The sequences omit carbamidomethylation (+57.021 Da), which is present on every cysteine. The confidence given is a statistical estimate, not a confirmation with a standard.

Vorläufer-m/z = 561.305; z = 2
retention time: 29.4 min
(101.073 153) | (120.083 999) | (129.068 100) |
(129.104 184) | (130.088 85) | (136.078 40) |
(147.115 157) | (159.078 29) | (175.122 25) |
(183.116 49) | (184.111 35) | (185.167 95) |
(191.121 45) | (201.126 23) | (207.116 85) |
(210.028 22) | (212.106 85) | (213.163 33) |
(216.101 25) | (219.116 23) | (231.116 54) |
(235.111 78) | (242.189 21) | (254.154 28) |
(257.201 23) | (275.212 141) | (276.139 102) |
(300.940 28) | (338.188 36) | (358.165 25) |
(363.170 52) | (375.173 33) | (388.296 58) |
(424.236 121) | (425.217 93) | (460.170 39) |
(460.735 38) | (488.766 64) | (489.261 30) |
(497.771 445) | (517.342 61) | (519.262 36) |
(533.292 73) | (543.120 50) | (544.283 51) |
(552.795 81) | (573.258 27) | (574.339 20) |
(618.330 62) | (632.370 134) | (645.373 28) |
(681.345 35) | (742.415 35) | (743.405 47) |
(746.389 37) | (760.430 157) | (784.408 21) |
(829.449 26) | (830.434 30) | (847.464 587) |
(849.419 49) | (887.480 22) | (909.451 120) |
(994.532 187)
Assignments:
y1-NH3 130.088
y1 147.115
a2 185.167
b2 213.163
y8 909.451
Suggested sequence: VITDAMDKTK
Conf.: 60%
Neutral mass: 1120.595 Da

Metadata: The sample was digested using trypsin. Instrument: Q Exactive HF-X, HCD.